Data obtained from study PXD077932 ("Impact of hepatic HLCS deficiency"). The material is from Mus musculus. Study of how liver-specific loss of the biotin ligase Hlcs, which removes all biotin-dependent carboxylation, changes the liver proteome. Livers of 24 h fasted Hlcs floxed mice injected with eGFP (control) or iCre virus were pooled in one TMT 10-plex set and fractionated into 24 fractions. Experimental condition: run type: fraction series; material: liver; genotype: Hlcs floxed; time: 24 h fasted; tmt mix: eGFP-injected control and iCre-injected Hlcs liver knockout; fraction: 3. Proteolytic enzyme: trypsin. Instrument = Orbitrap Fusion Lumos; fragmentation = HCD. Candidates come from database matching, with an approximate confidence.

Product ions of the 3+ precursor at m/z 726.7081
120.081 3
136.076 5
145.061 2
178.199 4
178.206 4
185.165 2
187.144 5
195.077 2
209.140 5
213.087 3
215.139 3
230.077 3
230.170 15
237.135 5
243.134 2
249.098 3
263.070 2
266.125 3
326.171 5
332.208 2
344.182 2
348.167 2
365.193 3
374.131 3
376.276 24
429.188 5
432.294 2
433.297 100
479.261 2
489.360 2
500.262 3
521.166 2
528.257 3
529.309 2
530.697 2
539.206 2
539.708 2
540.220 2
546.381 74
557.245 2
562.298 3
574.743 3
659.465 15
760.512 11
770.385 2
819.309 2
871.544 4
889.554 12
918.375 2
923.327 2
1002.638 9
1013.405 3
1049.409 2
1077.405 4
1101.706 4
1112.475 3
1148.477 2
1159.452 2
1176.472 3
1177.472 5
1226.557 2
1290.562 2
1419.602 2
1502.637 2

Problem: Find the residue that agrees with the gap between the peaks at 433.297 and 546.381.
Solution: A difference of 113.084 is observed; it matches leucine or isoleucine (L/I), residue mass 113.084.

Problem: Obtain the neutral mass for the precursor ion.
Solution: Using (m/z − 1.00728) × 3, the mass is 2177.102 Da.

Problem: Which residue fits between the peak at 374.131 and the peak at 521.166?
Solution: The gap amounts to 147.035; the matching residue is methionine (M) with oxidation at residue mass 147.035.

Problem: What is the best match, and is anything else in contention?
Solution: GSNDM[Oxidation]QYQHVIETLIGK[TMT6plex]
Conf.: 99%

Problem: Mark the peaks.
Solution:
ion	m/z
imm(Y)	136.076
b2	145.061
int. TL-CO	187.144
int. HV-CO	209.140
int. TL	215.139
int. ND	230.077
whole tag	230.170
int. HV	237.135
int. IE	243.134
int. DM[Oxidation]	263.070
int. QH	266.125
int. IET-H2O	326.171
int. IET	344.182
int. QHV	365.193
b4	374.131
y1	376.276
int. YQH	429.188
y2	433.297
int. HVIE	479.261
b5	521.166
int. YQHV	528.257
b9-NH3 2+	530.697
b9 2+	539.206
b9 2+ isotope	539.708
y3	546.381
int. QYQH	557.245
y4	659.465
y5	760.512
y6-H2O	871.544
y6	889.554
b8-NH3	923.327
y7	1002.638
b9-CH4SO	1013.405
a9	1049.409
b9	1077.405
y8	1101.706
b10-CH4SO	1112.475
a10	1148.477
b10-NH3	1159.452
b10	1176.472
b10 isotope	1177.472

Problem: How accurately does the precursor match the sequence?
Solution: The m/z should be 726.7069 in theory, so the error is +1.6 ppm.

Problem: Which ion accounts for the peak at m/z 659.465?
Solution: The peak at m/z 659.465 is assigned to y4, which represents the last 4 residues (LIGK), charge 1+.

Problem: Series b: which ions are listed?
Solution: b2, b4, b5, b9 and b10.

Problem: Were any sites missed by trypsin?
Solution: No missed cleavages.